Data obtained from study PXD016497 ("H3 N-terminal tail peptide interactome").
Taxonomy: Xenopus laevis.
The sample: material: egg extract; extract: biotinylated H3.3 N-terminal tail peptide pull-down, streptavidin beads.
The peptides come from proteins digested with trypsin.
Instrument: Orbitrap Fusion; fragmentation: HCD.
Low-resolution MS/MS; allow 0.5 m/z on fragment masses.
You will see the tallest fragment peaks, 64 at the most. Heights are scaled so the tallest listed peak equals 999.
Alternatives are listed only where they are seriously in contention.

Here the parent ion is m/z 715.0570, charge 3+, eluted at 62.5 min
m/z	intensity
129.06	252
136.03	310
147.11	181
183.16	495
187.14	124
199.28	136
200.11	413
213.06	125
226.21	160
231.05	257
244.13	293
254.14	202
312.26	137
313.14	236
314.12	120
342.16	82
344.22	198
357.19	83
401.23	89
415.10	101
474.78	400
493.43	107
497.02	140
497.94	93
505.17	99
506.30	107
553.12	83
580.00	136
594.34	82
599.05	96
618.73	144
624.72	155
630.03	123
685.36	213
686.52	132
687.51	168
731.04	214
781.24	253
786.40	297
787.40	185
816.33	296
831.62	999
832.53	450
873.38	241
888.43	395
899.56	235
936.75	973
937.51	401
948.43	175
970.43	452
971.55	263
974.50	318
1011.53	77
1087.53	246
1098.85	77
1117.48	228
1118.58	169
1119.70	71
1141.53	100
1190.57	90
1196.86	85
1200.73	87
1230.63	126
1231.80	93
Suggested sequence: GTLPITTSITPLMSSTNRPR, probability 90%
PTMs: none | Chemical formula: C91H159N27O30S | Share of listed intensity explained: 28% | Order taken from the database: G1-P4, T7-T10, P11-L12, M13-R20
Assigned peaks: 244.13 [a3] | 254.14 [b3-H2O or y2-H2O] | 474.78 [y8^2] | 493.43 [b10^2] | 580.00 [y10^2] | 781.24 [y14^2] | 831.62 [y15^2] | 888.43 [y16^2] | 936.75 [y17^2 or b18^2] | 948.43 [y8]